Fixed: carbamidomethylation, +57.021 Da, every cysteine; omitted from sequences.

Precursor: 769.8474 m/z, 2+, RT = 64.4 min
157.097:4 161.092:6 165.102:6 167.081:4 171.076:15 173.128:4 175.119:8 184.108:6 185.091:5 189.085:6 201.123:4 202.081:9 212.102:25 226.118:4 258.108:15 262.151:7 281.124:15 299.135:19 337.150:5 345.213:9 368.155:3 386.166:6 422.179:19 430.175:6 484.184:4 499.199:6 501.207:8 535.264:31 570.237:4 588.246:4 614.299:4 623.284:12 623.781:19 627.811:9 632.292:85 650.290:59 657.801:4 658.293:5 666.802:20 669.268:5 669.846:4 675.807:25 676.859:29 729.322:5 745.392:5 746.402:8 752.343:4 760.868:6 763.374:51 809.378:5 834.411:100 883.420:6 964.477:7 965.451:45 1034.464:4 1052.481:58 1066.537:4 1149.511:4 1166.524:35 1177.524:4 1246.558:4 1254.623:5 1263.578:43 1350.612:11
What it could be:
* TSSPNSMAIDICSR: 99%
Mods: only the fixed ones | Elemental formula: C60H103N19O24S2 | Bonds covered: 12 of 13 | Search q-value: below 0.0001 | Protein: HEAT repeat-containing protein 3 (Heatr3, A0A8C2N3W2) | Organism: Cricetulus griseus | Observed mass: 1537.680 Da
Annotated peaks:
157.097 4 internal SP-CO
161.092 6 a2
165.102 6 ?
167.081 4 internal SP-H2O
171.076 15 b2-H2O
173.128 4 ?
175.119 8 y1
184.108 6 internal PN-CO
185.091 5 internal SP
189.085 6 b2
201.123 4 ?
202.081 9 internal NS
212.102 25 internal PN
226.118 4 ?
258.108 15 b3-H2O
262.151 7 y2
281.124 15 internal SPN-H2O
299.135 19 internal SPN
337.150 5 ?
345.213 9 ?
368.155 3 ?
386.166 6 internal SSPN
422.179 19 y3
430.175 6 internal PNSM
484.184 4 ?
499.199 6 ?
501.207 8 internal PNSMA
535.264 31 y4
570.237 4 ?
588.246 4 ?
614.299 4 internal PNSMAI
623.284 12 y11-H2O 2+
623.781 19 y11-NH3 2+
627.811 9 ?
632.292 85 y11 2+
650.290 59 y5
657.801 4 ?
658.293 5 ?
666.802 20 y12-H2O 2+
669.268 5 ?
669.846 4 ?
675.807 25 y12 2+
676.859 29 ?
729.322 5 ?
745.392 5 ?
746.402 8 ?
752.343 4 ?
760.868 6 ?
763.374 51 y6
809.378 5 ?
834.411 100 y7
883.420 6 ?
964.477 7 ?
965.451 45 y8
1034.464 4 y9-H2O
1052.481 58 y9
1066.537 4 ?
1149.511 4 ?
1166.524 35 y10
1177.524 4 ?
1246.558 4 y11-NH3
1254.623 5 ?
1263.578 43 y11
1350.612 11 y12

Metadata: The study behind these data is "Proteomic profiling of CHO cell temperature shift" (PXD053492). Species: Cricetulus griseus. The study asks how lowering culture temperature changes the proteome of a monoclonal antibody-producing CHO-K1 cell line. Shake-flask cultures were grown at 37 °C, and after 48 h some flasks were shifted to 31 °C while the others stayed at 37 °C. Cells were sampled for label-free LC-MS/MS proteomics. Sample conditions: strain: CHO-K1 (monoclonal antibody producing); material: cells; medium: SFM-II; treatment: temperature shift to 31 °C. Proteolysis was carried out with trypsin. Fragment spectra were generated by HCD and measured on Orbitrap Eclipse.